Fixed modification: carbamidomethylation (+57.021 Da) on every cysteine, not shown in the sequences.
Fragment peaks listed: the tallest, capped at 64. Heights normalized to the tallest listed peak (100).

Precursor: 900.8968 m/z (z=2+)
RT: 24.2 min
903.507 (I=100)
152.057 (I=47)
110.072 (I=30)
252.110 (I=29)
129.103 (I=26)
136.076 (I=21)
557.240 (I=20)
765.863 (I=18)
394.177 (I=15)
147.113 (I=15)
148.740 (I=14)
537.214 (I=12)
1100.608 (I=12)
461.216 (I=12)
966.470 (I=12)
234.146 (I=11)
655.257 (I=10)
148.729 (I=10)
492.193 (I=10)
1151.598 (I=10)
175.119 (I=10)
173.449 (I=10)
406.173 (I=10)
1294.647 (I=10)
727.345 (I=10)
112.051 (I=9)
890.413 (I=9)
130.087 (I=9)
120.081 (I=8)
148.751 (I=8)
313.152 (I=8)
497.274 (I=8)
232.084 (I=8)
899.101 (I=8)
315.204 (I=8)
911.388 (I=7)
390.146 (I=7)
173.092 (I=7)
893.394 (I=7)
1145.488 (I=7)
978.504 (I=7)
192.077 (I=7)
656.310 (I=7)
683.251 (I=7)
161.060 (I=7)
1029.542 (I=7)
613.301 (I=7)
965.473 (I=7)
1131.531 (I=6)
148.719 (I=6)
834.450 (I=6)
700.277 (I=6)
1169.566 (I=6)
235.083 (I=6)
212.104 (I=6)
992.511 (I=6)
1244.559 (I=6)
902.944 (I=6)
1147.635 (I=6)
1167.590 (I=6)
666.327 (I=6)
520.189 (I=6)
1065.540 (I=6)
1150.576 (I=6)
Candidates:
1. HNSSDEIQYAVYCSK: 0.99
Mods: only the fixed ones
Cleavages seen: 8 of 14
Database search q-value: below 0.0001
Peak identities:
903.507 (I=100) = n/a
152.057 (I=47) = n/a
110.072 (I=30) = immonium H
252.110 (I=29) = b2
129.103 (I=26) = y1-H2O
136.076 (I=21) = immonium Y
557.240 (I=20) = y4
765.863 (I=18) = n/a
394.177 (I=15) = y3
147.113 (I=15) = y1
148.740 (I=14) = n/a
537.214 (I=12) = n/a
1100.608 (I=12) = n/a
461.216 (I=12) = n/a
966.470 (I=12) = n/a
234.146 (I=11) = y2
655.257 (I=10) = n/a
148.729 (I=10) = n/a
492.193 (I=10) = n/a
1151.598 (I=10) = n/a
175.119 (I=10) = n/a
173.449 (I=10) = n/a
406.173 (I=10) = n/a
1294.647 (I=10) = n/a
727.345 (I=10) = y6
112.051 (I=9) = n/a
890.413 (I=9) = y7
130.087 (I=9) = y1-NH3
120.081 (I=8) = n/a
148.751 (I=8) = n/a
313.152 (I=8) = n/a
497.274 (I=8) = n/a
232.084 (I=8) = n/a
899.101 (I=8) = n/a
315.204 (I=8) = n/a
911.388 (I=7) = b8
390.146 (I=7) = n/a
173.092 (I=7) = n/a
893.394 (I=7) = n/a
1145.488 (I=7) = b10
978.504 (I=7) = n/a
192.077 (I=7) = n/a
656.310 (I=7) = y5
683.251 (I=7) = n/a
161.060 (I=7) = n/a
1029.542 (I=7) = n/a
613.301 (I=7) = n/a
965.473 (I=7) = n/a
1131.531 (I=6) = n/a
148.719 (I=6) = n/a
834.450 (I=6) = n/a
700.277 (I=6) = n/a
1169.566 (I=6) = n/a
235.083 (I=6) = b2-NH3
212.104 (I=6) = n/a
992.511 (I=6) = n/a
1244.559 (I=6) = b11
902.944 (I=6) = n/a
1147.635 (I=6) = n/a
1167.590 (I=6) = n/a
666.327 (I=6) = n/a
520.189 (I=6) = n/a
1065.540 (I=6) = n/a
1150.576 (I=6) = n/a

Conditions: Sample details: organism: mouse cecal microbiota; treatment: 100% U-13C glucose labelling; medium: deoxygenated M9 medium with 0.3 g/L sodium thioglycolate; setting: anaerobic incubation. The proteins were cleaved with trypsin. Spectra were acquired by HCD fragmentation; the instrument was Orbitrap Fusion Lumos.